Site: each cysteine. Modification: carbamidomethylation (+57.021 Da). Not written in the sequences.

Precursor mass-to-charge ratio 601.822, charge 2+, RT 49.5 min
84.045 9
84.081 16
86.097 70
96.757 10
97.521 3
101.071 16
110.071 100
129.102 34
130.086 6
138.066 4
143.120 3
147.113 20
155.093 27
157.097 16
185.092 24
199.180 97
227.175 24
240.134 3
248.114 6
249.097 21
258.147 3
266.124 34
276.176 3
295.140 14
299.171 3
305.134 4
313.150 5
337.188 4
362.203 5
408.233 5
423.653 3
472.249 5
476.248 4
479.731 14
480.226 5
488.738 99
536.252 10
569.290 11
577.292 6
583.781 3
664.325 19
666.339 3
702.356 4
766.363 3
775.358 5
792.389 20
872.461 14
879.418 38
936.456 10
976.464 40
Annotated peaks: 147.113 -> y1+, 362.203 -> y3+, 476.248 -> y4+, 577.292 -> y5+, 664.325 -> y6+, 792.389 -> y7+, 879.418 -> y8+, 976.464 -> y9+, 488.738 -> y9++, 227.175 -> b2+, 129.102 -> y1-H2O+, 130.086 -> y1-NH3+, 258.147 -> y2-NH3+, 775.358 -> y7-NH3+, 479.731 -> y9-H2O++, 480.226 -> y9-NH3++, 199.180 -> a2+, 157.097 -> int PS-CO, 185.092 -> int PS, 295.140 -> int PSQ-H2O, 313.150 -> int PSQ, 84.045 -> imm(Q-NH3), 84.081 -> imm(K-NH3), 86.097 -> imm(L/I), 101.071 -> imm(Q)
Proposed sequence: LIPSQSTNSQK [99%]
Modified residues: none; Formula: C50H87N15O19; Theoretical neutral mass: 1201.6303 Da; Explained intensity: 67%; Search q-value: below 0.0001; Measured neutral mass: 1201.629 Da; Residues the ladder does not order: S9-Q10

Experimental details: The sample originates from Trichoplax sp. H2. Sample conditions: material: whole animals. Proteins were subjected to digestion with trypsin. Spectra were recorded on Q Exactive using HCD fragmentation.